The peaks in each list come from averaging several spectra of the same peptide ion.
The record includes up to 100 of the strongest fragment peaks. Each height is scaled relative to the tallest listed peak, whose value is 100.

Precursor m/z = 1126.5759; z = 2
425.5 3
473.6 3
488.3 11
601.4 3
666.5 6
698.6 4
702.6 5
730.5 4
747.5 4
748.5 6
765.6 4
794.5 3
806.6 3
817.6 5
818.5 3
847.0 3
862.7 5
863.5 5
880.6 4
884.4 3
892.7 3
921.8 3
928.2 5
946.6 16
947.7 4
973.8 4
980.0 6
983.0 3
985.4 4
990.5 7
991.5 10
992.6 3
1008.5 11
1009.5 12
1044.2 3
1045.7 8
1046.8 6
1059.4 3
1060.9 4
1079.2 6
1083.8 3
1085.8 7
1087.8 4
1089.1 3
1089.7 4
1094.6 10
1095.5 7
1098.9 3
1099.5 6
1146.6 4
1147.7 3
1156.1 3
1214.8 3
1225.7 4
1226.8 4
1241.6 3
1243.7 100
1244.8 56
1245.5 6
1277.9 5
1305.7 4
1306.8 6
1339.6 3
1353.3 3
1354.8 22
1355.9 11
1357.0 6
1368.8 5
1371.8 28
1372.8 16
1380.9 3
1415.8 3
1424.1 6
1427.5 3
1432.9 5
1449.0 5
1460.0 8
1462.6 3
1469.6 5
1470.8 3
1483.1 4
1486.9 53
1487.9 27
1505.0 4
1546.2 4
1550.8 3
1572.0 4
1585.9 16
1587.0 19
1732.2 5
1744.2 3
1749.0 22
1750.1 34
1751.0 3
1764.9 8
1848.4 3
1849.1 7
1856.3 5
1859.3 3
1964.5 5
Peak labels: 488.3 y4+, 601.4 y5+, 702.6 y6+, 817.6 y7+, 946.6 y8+, 1045.7 y9+, 1243.7 y11+, 1372.8 y12+, 1487.9 y13+, 1587.0 y14+, 1750.1 y15+, 1849.1 y16+, 666.5 b5+, 765.6 b6+, 880.6 b7+, 1009.5 b8+, 1306.8 b11+, 1550.8 b13+, 1764.9 b15+, 1354.8 y12-H2O+, 747.5 b6-H2O+, 748.5 b6-NH3+, 991.5 b8-H2O+, 818.5 y7+ M+1, 947.7 y8+ M+1, 1046.8 y9+ M+1, 1244.8 y11+ M+1, 1355.9 y12-H2O+ M+1, 1751.0 y15+ M+1
First choice: FQQVYVDQ[Deamidated]PTVEDTISILR
Posterior probability: 98%
Theoretical neutral mass: 2251.1372 Da
Explained intensity: 50%
Protein: Chaperone protein ClpB3, chloroplastic (CLPB3, Q9LF37)
Protein's organism: Arabidopsis thaliana
Residues whose order the peaks leave open: F1-Q3, P9-T10, S16-R19

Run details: The sample originates from Arabidopsis thaliana. Precursor fragmentation: CID. Fragment masses are of low resolution, good to about 0.5 m/z.